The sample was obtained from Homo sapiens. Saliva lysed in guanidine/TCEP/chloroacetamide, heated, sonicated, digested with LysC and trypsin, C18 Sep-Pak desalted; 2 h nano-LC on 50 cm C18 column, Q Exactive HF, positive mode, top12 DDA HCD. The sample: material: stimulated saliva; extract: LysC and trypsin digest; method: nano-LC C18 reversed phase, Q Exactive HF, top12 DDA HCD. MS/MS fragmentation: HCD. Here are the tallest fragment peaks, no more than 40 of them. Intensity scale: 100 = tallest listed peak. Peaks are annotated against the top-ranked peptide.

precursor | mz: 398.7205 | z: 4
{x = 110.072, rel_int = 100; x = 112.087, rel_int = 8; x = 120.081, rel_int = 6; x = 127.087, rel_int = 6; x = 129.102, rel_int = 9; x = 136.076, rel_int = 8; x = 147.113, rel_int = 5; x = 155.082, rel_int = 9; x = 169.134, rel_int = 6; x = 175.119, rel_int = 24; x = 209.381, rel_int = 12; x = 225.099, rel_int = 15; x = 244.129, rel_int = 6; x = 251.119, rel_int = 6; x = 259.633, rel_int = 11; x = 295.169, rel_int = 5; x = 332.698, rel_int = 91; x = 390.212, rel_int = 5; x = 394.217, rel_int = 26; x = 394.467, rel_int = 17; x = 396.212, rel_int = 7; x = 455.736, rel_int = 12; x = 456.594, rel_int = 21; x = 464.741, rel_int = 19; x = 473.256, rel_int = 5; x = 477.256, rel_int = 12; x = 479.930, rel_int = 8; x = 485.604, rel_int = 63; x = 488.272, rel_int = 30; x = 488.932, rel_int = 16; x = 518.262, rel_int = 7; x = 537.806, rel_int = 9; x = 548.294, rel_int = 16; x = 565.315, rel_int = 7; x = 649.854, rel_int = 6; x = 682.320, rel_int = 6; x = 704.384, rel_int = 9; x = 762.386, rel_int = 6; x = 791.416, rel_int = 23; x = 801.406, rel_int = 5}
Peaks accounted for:
175.12: y1 +R
565.32: y4 +AYR
332.70: y5^2 +V
390.21: y6^2 +D
488.27: y8^2 +PV
537.81: y9^2 +V
456.59: y11^3 +HR
485.60: y12^3 +S
225.10: b2 +HS
518.26: b4 +HR
259.63: b4^2
464.74: b8^2
473.26: b12^3
477.26: y3-17
548.29: y4-17
762.39: y6-17
251.12: b4-17^2
455.74: b8-18^2
394.22: parent-18^4
394.47: parent-17^4
110.07: immonium H
112.09: immonium R-17
136.08: immonium Y
Best hit: HSHRVPVDVAYRR (firm, 99%)
PTMs: none | Calculated monoisotopic mass: 1590.8491 Da | Backbone bonds with an ion: 8 of 12